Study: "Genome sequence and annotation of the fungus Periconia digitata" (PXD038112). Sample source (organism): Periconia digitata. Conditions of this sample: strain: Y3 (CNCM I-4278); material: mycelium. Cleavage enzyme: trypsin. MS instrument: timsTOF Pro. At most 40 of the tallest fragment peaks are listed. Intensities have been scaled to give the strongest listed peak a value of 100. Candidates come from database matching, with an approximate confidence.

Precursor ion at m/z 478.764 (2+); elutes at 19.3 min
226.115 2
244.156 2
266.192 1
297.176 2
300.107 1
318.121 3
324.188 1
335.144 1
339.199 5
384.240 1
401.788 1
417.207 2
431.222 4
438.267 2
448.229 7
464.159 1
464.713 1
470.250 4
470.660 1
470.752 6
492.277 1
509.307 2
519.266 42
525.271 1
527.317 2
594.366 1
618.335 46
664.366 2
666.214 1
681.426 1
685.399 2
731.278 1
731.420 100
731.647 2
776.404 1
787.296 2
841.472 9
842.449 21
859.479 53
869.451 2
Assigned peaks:
  335.144 y2
  448.229 y3
  519.266 y4
  618.335 y5
  731.420 y6
  859.479 y7
  226.115 b2
  339.199 b3
  438.267 b4
  509.307 b5
  318.121 y2-NH3
  842.449 y7-NH3
  492.277 b5-NH3
  470.250 prec-NH3^2
Best candidate: PQLVAIC[+57.0215]R
How sure: almost certain, 99%
Modified residues: carbamidomethylation on C7
Matched intensity: 84%
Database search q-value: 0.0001
From protein: Letm1 RBD domain-containing protein (PDIGIT_LOCUS2231, A0A9W4U4E5)
Protein positions: 309-316
Species: Periconia digitata
Residues whose order the peaks leave open: C7-R8